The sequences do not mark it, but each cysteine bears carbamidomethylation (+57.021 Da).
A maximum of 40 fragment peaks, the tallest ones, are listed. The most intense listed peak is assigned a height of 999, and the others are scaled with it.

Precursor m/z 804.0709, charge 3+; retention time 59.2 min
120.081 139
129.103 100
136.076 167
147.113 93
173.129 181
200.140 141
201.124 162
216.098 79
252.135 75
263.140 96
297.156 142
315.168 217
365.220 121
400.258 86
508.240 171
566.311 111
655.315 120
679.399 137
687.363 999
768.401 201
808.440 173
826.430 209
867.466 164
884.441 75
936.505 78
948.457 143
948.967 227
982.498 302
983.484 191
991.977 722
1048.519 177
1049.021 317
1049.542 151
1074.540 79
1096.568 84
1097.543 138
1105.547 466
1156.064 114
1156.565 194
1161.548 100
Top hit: VTNLSEDTRETDLQELFRPF
Est. probability: 0.99
Mods: none
Matched intensity: 54%
Source protein: Eukaryotic translation initiation factor 3 subunit G (EIF3G, O75821)
Location: 243-262
Measured neutral mass: 2409.191 Da
Stretches of unproven order: E6-D7, T8-L13, F17-R18, P19-F20
Identified fragments: {"immonium F": 120.081, "a2": 173.129, "b2": 201.124, "int TN": 216.098, "y2": 263.140, "b3-H2O": 297.156, "b3": 315.168, "y4": 566.311, "y5": 679.399, "y6": 808.440, "y13++": 826.430, "y7": 936.505, "y15++": 948.457, "y15++ iso1": 948.967, "y16++": 991.977, "y17++": 1048.519, "y17++ iso1": 1049.021, "b18++": 1074.540, "y18++": 1105.547, "y19++": 1156.064, "y19++ iso1": 1156.565}

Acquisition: Source organism: Homo sapiens. Fragmentation used: HCD.